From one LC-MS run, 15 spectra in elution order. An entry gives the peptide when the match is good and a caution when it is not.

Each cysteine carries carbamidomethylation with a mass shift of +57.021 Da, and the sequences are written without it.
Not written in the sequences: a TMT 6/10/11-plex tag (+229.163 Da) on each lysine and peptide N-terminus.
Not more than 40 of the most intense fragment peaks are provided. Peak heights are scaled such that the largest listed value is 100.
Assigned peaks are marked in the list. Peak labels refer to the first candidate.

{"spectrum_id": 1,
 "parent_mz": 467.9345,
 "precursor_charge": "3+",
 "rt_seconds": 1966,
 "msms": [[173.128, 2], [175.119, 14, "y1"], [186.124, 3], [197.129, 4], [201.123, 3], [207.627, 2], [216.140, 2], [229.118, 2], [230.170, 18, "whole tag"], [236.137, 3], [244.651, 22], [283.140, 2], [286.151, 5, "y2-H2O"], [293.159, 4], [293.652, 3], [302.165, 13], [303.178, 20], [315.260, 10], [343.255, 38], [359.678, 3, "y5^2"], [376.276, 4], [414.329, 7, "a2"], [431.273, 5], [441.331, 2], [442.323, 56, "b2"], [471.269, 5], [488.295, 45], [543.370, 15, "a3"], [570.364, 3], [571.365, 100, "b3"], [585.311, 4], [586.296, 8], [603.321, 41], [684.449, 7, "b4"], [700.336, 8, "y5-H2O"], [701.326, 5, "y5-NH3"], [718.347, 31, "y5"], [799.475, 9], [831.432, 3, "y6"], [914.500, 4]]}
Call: VLELEERER
Est. probability: 0.65
Next best: something unlisted 0.35

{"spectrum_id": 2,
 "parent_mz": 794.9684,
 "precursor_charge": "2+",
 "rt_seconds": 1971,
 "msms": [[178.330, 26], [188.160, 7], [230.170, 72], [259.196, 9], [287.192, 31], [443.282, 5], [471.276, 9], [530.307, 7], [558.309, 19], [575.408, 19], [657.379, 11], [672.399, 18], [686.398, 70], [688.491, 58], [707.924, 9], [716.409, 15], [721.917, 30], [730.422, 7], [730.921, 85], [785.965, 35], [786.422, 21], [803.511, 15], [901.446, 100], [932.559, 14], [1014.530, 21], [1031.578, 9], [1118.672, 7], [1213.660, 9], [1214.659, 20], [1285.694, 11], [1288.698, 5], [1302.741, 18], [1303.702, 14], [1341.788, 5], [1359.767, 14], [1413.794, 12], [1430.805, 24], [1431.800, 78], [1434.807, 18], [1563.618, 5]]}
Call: unknown

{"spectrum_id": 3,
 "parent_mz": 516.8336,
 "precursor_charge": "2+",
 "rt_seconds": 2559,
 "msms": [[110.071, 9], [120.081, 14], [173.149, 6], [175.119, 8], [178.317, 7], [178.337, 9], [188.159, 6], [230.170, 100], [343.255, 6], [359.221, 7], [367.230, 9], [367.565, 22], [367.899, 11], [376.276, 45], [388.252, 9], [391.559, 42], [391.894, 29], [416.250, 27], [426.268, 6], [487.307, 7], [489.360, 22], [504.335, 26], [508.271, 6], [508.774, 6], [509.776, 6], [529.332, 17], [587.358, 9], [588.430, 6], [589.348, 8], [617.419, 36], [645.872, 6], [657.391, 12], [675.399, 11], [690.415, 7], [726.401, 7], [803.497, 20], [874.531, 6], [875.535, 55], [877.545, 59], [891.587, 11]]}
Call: no peptide assigned

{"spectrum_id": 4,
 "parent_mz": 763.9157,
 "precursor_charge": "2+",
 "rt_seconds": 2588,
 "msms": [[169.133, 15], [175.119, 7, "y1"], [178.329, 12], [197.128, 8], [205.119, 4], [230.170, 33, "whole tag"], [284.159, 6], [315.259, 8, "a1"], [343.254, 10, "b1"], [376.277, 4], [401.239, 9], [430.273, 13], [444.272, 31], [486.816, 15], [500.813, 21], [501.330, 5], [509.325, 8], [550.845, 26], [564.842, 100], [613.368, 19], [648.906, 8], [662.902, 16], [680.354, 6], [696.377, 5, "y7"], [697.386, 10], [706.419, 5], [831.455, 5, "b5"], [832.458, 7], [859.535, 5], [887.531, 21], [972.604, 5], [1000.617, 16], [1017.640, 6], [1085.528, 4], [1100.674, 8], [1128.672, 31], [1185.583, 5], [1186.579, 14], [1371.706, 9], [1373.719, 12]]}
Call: ITWSNPPAQGAR
Est. probability: 0.60
Next best: something unlisted 0.40

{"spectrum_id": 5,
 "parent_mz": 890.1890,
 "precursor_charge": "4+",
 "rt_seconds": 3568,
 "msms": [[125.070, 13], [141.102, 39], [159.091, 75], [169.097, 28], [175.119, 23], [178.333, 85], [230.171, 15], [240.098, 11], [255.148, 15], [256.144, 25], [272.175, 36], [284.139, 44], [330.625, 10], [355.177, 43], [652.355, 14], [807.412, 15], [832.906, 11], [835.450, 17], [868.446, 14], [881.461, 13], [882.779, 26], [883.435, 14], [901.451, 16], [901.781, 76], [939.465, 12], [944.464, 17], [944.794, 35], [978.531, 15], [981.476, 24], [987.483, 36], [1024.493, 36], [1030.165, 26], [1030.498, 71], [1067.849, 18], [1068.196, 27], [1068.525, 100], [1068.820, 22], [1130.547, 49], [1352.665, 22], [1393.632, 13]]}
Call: unassigned

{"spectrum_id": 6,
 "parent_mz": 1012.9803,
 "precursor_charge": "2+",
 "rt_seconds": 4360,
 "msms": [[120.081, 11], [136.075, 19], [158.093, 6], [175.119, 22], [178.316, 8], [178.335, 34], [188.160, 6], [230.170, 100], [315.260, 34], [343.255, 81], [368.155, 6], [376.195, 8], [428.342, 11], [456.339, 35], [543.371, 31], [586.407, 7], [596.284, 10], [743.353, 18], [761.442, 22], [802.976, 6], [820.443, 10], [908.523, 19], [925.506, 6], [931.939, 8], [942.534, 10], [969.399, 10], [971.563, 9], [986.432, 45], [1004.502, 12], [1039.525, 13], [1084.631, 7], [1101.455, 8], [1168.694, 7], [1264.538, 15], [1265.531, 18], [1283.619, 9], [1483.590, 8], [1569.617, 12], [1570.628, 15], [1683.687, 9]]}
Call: unknown

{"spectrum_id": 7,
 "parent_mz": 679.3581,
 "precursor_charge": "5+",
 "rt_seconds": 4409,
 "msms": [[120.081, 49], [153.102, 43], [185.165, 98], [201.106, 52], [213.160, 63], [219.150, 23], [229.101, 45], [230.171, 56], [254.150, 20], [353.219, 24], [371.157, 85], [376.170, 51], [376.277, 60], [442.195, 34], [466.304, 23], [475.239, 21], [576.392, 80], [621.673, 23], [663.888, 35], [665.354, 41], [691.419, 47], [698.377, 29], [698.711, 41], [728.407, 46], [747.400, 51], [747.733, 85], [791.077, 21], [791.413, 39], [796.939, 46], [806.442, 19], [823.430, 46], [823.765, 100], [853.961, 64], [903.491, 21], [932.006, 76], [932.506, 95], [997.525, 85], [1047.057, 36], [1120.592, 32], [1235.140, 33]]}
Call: no peptide assigned

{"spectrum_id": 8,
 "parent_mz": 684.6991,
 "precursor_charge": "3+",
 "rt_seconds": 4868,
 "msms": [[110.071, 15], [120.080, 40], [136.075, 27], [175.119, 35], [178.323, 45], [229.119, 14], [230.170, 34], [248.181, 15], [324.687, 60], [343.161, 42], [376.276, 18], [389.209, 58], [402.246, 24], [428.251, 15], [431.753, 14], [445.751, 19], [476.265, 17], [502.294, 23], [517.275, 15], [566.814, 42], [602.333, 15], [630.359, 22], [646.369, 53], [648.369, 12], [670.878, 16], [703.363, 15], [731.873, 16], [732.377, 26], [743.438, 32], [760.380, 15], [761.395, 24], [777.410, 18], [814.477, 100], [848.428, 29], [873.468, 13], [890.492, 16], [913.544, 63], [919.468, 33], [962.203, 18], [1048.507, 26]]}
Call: unidentified
A peptide near this m/z would explain some peaks: RFDEILEASDGIMVAR/3 at m/z 684.36, with y1 175.12, y4 476.27, y6 646.37, b3 648.37, y7 761.40, b4 777.41, y8 848.43, b5 890.49, y9 919.47, y10 1048.51

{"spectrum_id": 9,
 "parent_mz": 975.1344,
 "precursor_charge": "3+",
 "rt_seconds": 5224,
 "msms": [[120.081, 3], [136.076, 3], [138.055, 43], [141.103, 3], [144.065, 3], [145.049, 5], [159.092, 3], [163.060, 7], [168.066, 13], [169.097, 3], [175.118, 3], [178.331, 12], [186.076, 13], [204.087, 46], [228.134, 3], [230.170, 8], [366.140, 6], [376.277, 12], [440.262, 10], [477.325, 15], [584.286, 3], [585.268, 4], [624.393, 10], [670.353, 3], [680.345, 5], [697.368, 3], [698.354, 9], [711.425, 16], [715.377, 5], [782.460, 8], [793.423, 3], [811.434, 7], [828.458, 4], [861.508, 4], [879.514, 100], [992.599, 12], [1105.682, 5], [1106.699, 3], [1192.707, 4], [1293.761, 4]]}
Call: none found

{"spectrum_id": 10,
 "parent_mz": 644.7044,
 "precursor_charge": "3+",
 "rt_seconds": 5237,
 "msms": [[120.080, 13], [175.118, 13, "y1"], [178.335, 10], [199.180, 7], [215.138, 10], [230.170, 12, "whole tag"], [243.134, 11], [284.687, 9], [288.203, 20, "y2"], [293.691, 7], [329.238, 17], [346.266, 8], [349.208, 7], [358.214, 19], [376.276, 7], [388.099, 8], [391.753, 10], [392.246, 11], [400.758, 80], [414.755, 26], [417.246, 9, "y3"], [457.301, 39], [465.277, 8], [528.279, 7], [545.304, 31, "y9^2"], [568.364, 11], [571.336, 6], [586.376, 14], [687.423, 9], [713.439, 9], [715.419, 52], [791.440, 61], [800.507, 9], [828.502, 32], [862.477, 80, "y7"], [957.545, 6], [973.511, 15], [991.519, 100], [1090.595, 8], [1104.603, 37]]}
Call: MALGLQRARSTTELR
Est. probability: 0.60
Next best: something unlisted 0.40

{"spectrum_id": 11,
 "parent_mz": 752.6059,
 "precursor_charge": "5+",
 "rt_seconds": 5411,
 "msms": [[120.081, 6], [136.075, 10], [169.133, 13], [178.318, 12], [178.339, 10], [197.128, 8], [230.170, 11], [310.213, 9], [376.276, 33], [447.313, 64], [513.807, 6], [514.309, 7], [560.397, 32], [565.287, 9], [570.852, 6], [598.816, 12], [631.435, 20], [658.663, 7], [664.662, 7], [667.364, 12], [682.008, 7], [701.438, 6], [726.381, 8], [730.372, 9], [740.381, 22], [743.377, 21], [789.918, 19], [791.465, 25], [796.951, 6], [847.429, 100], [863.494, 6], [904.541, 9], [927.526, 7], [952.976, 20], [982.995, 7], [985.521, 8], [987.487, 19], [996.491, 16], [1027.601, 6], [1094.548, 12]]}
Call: unidentified

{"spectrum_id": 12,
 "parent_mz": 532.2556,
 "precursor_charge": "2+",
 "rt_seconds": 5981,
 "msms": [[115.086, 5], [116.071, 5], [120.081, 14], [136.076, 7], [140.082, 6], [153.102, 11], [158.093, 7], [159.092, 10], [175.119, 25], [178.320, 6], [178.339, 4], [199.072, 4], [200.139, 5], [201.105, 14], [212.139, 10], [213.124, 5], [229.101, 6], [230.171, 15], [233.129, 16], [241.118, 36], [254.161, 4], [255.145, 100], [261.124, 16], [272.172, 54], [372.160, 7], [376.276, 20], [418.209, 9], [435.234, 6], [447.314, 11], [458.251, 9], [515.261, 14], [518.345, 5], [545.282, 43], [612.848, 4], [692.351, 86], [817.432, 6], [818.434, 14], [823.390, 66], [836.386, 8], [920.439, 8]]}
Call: unassigned

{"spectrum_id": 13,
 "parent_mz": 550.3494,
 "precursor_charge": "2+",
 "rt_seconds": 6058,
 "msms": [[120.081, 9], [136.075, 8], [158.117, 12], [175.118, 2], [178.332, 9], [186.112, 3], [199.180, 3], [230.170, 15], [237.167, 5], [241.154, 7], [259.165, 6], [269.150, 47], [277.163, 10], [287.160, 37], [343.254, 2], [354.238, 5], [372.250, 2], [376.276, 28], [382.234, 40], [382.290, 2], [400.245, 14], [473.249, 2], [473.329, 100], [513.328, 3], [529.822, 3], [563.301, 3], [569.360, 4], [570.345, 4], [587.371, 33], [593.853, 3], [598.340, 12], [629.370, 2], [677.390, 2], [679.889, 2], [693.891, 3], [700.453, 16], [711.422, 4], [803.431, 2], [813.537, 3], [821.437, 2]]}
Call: no reliable match

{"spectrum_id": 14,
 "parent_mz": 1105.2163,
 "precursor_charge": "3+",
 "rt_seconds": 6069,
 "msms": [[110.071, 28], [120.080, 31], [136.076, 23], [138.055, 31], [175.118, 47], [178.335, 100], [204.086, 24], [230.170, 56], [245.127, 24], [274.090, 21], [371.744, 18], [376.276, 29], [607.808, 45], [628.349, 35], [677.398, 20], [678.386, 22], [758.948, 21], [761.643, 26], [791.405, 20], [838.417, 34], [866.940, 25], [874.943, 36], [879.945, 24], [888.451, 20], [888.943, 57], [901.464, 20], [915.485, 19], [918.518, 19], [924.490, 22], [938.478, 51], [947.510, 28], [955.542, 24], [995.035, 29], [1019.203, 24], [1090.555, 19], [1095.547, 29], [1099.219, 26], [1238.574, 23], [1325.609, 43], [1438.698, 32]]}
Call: unassigned

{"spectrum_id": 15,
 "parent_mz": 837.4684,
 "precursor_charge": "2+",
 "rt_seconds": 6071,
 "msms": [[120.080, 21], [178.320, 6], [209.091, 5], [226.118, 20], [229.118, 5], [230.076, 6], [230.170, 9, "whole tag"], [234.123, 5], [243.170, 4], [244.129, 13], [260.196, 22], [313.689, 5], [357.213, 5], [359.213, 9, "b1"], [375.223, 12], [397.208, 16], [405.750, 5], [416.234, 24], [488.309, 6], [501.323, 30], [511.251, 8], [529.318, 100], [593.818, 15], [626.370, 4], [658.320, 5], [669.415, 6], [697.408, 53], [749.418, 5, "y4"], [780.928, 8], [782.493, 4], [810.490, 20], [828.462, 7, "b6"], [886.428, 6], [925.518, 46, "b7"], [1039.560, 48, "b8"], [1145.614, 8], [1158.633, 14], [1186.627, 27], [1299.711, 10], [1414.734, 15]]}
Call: EISPATPNMQK
Est. probability: 0.30
Next best: something unlisted 0.70

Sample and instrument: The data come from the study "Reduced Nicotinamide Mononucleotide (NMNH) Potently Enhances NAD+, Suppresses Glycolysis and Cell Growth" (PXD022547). This sample is of Homo sapiens origin. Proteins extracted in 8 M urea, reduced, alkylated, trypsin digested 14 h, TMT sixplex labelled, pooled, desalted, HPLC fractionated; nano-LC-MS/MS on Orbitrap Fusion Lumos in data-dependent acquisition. Conditions of this sample: material: cultured cells. Digestion protease: trypsin. The instrument in this experiment was Orbitrap Fusion Lumos; ions were fragmented by HCD.